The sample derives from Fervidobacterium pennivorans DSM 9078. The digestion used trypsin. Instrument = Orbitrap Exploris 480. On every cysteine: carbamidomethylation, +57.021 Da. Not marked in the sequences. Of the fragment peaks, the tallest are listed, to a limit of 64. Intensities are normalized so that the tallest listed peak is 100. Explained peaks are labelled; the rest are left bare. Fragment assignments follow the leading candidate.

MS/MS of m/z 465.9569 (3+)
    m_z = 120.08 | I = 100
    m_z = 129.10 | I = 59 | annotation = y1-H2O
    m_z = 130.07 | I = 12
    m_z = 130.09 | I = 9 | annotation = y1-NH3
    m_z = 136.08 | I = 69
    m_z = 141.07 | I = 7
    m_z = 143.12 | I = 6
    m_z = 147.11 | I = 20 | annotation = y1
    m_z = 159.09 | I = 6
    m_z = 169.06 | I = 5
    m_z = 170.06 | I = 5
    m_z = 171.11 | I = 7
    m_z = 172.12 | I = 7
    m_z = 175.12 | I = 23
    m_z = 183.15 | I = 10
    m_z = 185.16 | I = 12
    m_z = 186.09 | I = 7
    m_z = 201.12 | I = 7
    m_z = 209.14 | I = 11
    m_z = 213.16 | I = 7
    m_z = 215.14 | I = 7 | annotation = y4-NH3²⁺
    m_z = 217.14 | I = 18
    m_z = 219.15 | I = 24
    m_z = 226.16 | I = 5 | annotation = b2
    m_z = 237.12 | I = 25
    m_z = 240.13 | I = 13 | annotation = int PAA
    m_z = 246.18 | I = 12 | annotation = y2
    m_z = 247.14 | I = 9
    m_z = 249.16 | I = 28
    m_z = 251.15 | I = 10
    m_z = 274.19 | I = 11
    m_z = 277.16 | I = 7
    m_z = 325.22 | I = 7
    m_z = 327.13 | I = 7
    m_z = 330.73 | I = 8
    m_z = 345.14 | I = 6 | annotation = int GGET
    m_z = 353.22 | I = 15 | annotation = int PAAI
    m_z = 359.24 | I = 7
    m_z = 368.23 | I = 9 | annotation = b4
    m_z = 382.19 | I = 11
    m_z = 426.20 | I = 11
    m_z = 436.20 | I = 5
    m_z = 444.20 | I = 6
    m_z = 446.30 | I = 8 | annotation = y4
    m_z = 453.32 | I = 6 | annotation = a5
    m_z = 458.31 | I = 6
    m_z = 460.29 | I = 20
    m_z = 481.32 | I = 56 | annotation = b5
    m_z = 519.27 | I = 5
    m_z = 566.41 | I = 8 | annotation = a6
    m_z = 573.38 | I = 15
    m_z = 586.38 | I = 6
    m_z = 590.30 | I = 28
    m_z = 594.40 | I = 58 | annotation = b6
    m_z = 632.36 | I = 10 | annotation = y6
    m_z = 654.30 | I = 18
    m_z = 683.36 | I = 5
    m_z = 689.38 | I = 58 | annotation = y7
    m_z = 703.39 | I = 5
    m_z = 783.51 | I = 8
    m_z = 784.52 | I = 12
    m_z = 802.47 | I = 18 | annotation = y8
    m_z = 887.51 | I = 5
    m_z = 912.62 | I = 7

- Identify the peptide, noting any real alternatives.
  KPAAIILGGETVVK [99%]
Likely also present: MLHVKPILTIAR [z=3] - y1 175.12, y3 359.24, b3 382.19, y4 460.29, y5 573.38, y7 783.51